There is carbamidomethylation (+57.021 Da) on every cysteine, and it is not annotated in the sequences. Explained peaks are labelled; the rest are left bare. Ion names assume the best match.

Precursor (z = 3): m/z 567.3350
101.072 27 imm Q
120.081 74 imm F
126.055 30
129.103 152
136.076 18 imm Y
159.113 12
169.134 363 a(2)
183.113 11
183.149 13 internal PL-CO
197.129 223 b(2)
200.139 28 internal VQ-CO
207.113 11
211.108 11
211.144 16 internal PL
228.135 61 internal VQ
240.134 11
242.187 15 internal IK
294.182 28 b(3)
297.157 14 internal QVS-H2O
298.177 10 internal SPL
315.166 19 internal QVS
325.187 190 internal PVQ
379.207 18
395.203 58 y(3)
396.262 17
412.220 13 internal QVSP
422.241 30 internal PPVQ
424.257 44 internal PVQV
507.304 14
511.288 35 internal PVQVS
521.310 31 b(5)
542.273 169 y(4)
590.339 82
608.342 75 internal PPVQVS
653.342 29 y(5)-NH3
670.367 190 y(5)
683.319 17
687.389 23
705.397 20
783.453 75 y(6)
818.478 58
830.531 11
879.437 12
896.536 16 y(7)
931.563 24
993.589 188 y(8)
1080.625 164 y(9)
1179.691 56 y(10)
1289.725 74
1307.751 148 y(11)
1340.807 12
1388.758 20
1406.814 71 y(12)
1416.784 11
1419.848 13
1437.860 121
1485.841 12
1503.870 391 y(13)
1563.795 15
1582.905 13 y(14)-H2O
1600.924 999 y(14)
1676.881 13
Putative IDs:
1) VPPVQVSPLIKFGRY	high, 99%
Modified residues: none; Formula: C82H130N20O19; Calculated monoisotopic mass: 1698.9821 Da; Matched intensity: 82%; Cleavages seen: 12 of 14; Organism: Mus musculus; Order not shown by the fragments: G13-Y15

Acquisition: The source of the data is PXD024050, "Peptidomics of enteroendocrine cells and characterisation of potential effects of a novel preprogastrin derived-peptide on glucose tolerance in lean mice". Organism(s): Mus musculus. Was there a digestion step? No, the peptides were measured without protease treatment. Instrument for these spectra: Q Exactive.